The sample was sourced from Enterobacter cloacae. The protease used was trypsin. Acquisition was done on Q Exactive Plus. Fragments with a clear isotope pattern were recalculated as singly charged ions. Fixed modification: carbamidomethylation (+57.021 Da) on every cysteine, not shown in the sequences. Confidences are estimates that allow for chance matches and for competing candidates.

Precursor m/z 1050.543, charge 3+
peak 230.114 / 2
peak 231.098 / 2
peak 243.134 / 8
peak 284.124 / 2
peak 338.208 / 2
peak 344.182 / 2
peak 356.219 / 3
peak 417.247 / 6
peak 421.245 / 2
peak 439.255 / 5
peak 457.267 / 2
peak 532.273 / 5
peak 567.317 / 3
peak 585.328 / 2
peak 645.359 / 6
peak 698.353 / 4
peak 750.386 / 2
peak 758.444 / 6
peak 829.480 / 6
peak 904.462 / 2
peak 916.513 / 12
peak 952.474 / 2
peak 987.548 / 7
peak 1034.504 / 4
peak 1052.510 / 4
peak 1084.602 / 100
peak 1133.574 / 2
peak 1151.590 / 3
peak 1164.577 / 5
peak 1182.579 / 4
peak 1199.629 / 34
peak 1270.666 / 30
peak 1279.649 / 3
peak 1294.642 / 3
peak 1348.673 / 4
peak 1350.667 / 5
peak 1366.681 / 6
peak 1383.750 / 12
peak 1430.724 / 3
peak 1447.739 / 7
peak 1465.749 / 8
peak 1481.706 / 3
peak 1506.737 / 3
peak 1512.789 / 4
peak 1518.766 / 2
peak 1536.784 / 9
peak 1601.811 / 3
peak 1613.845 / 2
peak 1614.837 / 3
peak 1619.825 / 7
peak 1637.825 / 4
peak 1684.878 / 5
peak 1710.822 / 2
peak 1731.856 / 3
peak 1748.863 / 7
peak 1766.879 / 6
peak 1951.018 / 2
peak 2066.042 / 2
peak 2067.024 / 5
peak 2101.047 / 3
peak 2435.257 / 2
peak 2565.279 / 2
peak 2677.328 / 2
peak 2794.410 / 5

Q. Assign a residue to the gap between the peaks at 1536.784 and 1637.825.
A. The gap equals 101.041 and corresponds to threonine (T), which has a residue mass of 101.048.

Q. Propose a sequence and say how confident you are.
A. ELLTQMGQLHQSVATELADPASAILDIER [0.99]

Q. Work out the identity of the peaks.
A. int TQ = 230.114, int TE = 231.098, b2 = 243.134, int ADP = 284.124, b3-H2O = 338.208, int TEL = 344.182, b3 = 356.219, y3 = 417.247, b4-H2O = 439.255, b4 = 457.267, y4 = 532.273, b5-H2O = 567.317, b5 = 585.328, y5 = 645.359, b6-H2O = 698.353, y6 = 758.444, y7 = 829.480, y8 = 916.513, y9 = 987.548, y10 = 1084.602, b10-H2O = 1133.574, b10 = 1151.590, y11 = 1199.629, y12 = 1270.666, b11 = 1279.649, b12-H2O = 1348.673, b12 = 1366.681, y13 = 1383.750, b13-H2O = 1447.739, b13 = 1465.749, y14 = 1512.789, b14-H2O = 1518.766, b14 = 1536.784, y15 = 1613.845, y15 isotope = 1614.837, b15-H2O = 1619.825, b15 = 1637.825, y16 = 1684.878, b16-H2O = 1748.863, b16 = 1766.879, b19 = 2066.042, y26 = 2794.410

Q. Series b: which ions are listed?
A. b2, b3, b4, b5, b10, b11, b12, b13, b14, b15, b16 and b19.

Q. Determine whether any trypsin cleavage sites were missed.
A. The peptide contains none.